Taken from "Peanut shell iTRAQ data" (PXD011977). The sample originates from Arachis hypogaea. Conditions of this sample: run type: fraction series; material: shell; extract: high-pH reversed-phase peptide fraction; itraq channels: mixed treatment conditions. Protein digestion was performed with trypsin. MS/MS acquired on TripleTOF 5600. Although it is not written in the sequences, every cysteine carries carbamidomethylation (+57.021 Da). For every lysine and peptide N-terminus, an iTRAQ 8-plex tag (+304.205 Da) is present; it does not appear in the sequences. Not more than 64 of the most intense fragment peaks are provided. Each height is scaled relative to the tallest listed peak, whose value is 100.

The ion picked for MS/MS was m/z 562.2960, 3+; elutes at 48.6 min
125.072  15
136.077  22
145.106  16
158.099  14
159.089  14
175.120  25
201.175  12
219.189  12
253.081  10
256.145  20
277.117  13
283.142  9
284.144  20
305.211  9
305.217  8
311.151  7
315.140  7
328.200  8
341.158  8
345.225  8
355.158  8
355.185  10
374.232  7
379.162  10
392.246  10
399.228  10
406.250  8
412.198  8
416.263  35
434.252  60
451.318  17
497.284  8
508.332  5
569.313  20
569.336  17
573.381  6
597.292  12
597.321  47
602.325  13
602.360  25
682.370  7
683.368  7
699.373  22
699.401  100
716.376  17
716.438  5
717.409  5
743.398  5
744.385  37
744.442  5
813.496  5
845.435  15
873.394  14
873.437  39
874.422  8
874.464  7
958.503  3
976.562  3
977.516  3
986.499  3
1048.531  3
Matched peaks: y1 (175.12) | y3 (345.23) | y4 (416.26) | y5 (602.33) | y6 (699.40) | b1 (434.25) | b2 (597.32) | b3 (744.39) | b4 (873.44) | b5 (986.50) | y3-17 (328.20) | y4-17 (399.23) | y6-17 (682.37) | a1 (406.25) | a2 (569.31) | a3 (716.38) | a4 (845.44) | int. PW-28 (256.15) | int. FE (277.12) | int. PW (284.14) | int. WAG (315.14) | int. PWAG (412.20) | immonium Y (136.08) | tag ion (305.21)
Possible peptides:
#1 EYFEIPWAGLR (confidence 0.99)
Mods: only the fixed ones; Calculated monoisotopic mass: 1683.8927 Da; Precursor mass error: -15.8 ppm; Share of listed intensity explained: 61%; Observed mass: 1683.866 Da; Stretches of unproven order: G9-L10